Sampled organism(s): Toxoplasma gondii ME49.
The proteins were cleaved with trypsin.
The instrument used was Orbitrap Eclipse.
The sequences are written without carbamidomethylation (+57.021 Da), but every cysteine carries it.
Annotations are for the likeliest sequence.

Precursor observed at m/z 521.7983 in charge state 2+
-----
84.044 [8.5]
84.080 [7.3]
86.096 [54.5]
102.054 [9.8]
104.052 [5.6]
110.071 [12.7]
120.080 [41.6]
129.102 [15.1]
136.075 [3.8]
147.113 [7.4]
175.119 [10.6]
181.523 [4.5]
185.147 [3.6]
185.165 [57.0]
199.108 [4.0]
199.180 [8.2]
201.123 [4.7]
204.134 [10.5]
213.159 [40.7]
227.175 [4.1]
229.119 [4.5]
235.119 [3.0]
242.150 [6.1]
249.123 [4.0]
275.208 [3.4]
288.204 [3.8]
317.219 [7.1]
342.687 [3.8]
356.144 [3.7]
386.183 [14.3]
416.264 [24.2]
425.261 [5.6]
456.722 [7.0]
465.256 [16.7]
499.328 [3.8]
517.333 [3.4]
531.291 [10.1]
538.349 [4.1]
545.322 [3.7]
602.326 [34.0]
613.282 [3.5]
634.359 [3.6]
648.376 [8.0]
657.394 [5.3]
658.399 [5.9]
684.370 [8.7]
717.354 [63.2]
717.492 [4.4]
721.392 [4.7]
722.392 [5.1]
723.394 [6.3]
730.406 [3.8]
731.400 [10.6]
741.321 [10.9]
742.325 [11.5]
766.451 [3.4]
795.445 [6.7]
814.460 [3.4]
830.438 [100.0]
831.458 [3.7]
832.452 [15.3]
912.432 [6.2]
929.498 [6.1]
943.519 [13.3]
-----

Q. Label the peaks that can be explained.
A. 175.119 y_1 +R | 288.204 y_2 +L | 416.264 y_4 +GA | 531.291 y_5 +D | 602.326 y_6 +A | 717.354 y_7 +D | 830.438 y_8 +L | 943.519 y_9 +L | 213.159 b_2 +VL | 185.165 a_2 | 199.180 int(LL-CO) | 201.123 int(LD-CO) | 227.175 int(LL) | 229.119 int(LD) | 242.150 int(GAL) | 86.096 immonium L/I

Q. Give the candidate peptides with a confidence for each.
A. VLLDADGALR
Reliability: almost certain, 99%
Could also be: nothing close
Likely interfering peptide: TFHPEEVSAM[Oxidation]VLGK, charge 3, m/z 520.93; its peaks: 147.113 y_1 | 204.134 y_2 | 249.123 b_2 | 317.219 y_3 | 386.183 b_3 | 634.359 y_6 | 721.392 y_7 | 741.321 b_6